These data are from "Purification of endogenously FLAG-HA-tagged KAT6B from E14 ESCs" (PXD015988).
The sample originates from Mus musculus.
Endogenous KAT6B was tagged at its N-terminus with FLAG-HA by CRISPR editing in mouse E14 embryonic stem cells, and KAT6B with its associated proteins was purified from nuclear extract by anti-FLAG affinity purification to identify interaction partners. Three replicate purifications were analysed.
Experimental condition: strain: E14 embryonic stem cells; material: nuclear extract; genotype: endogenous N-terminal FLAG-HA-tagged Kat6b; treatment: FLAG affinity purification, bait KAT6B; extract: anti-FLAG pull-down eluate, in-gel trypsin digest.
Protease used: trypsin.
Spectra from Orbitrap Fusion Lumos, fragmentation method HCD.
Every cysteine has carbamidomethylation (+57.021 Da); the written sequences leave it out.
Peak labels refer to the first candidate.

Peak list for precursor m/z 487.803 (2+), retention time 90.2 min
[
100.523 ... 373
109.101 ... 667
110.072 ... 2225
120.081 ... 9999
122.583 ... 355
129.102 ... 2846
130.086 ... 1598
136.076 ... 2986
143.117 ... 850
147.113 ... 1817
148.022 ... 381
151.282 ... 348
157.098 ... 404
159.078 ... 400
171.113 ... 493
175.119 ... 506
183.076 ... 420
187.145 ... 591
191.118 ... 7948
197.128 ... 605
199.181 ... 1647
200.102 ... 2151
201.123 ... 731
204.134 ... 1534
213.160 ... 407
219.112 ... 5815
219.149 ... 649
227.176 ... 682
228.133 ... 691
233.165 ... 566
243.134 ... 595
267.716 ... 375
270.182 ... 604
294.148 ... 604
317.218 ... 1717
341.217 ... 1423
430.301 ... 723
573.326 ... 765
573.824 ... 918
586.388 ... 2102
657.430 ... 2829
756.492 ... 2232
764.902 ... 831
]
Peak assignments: 147.113 [y1]; 204.134 [y2]; 317.218 [y3]; 430.301 [y4]; 586.388 [y6]; 657.430 [y7]; 756.492 [y8]; 219.112 [b2]; 129.102 [y1-H2O]; 130.086 [y1-NH3]; 191.118 [a2]; 143.117 [internal VA-CO]; 157.098 [internal GV]; 171.113 [internal VA]; 199.181 [internal LL-CO]; 213.160 [internal VL]; 227.176 [internal LL]; 228.133 [internal VAG]; 270.182 [internal GVL]; 341.217 [internal AGVL]; 120.081 [immonium F]
Leading candidate: AFVAGVLLGK (confidence 0.99)
Modified residues: none; Elemental formula: C47H79N11O11; Matched intensity: 73%; Protein: TATA box-binding protein-associated factor RNA polymerase I subunit A (Taf1a, P97357); Measured neutral mass: 973.591 Da